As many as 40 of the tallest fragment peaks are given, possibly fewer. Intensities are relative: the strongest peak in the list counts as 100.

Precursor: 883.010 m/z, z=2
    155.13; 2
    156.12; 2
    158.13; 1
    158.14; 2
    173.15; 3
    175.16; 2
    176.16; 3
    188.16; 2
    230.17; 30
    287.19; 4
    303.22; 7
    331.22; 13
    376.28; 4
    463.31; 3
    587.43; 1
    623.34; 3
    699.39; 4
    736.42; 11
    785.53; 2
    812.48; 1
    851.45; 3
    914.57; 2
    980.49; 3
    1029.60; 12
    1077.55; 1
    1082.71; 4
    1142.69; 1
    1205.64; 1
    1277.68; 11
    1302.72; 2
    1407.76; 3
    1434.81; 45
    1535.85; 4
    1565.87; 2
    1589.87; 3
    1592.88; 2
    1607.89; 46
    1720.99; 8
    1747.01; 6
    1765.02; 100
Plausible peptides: {"[TMT6plex]-TPK[TMT6plex]EDLC[Carbamidomethyl]SK[TMT6plex]": "near certain, 99%"}
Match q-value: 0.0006
Observed mass: 1764.005 Da
Order not fixed by the main ion series: P2-K3
Ion assignments: {"230.17": "tag ion", "303.22": "a_1", "331.22": "b_1", "376.28": "y_1", "463.31": "y_2", "623.34": "y_3", "699.39": "PK[TMT6plex]ED internal", "736.42": "y_4", "785.53": "b_3", "812.48": "PK[TMT6plex]EDL internal", "851.45": "y_5", "914.57": "b_4", "980.49": "y_6", "1029.60": "b_5", "1142.69": "b_6", "1302.72": "b_7", "1434.81": "y_8", "1765.02": "precursor"}

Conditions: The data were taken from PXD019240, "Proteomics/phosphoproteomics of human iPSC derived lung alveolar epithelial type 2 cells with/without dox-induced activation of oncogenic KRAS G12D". Organism of origin: Homo sapiens. Experimental condition: strain: iPSC line with NKX2-1 GFP and SFTPC tdTomato reporters; material: iPSC-derived alveolar epithelial type 2 cells; genotype: doxycycline-inducible KRAS G12D in AAVS1; extract: whole proteome; tmt mix: doxycycline vs vehicle. Cleavage enzyme: trypsin. Analysis was carried out on Q Exactive HF-X. Charge deconvolution was applied to those fragments whose charge was readable.